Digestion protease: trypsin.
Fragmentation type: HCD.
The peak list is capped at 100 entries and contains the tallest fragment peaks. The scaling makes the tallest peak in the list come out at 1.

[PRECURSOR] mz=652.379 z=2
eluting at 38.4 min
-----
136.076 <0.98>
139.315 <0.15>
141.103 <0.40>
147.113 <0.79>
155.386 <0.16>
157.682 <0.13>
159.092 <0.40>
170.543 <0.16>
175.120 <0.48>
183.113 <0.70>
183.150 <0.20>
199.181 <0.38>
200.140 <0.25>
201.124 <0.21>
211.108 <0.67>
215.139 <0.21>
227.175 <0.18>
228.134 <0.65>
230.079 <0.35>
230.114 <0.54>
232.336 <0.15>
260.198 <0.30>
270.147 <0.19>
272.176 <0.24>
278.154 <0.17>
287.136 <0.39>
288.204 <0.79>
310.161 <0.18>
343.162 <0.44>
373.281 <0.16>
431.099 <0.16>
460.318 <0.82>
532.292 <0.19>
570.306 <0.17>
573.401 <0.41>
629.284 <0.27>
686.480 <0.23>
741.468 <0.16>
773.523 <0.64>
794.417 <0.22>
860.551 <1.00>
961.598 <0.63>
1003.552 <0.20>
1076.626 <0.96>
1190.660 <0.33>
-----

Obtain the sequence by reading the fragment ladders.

The precursor at m/z 652.379, charge 2+, has a neutral mass of 1302.743 Da.

With water plus a proton (19.018) as the starting point, the y ladder from the C-terminus reads:
y1 147.113: +128.095 = K
y2 260.198: +113.085 = L/I
y3 373.281: +113.083 = L/I
y4 460.318: +87.037 = S
y5 573.401: +113.083 = L/I
y6 686.480: +113.079 = L/I
y7 773.523: +87.043 = S
y8 860.551: +87.028 = S
y9 961.598: +101.047 = T
y10 1076.626: +115.028 = D
y11 1190.660: +114.034 = N
Remainder from the last y ion to MH+: 113.09 = L/I

The b series is read from the N-terminus and starts from a proton (1.007):
b2 228.134: +227.127 = a gap that could be A + R, or L/I + N, or Q + V
b3 343.162: +115.028 = D

Spectrum assigned to LNDTSSLLSLIK (calc. 1302.739 Da). Caveat: nothing in these steps tells L from I.

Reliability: firm, 99%
Fragment matches: 147.113 (y1), 183.113 (internal-SL-H2O), 199.181 (internal-LL-CO), 200.140 (a2), 201.124 (internal-SL), 211.108 (b2-NH3), 227.175 (internal-LL), 228.134 (b2), 230.079 (internal-ND), 260.198 (y2), 343.162 (b3), 373.281 (y3), 460.318 (y4), 573.401 (y5), 686.480 (y6), 773.523 (y7), 860.551 (y8), 961.598 (y9), 1076.626 (y10), 1190.660 (y11)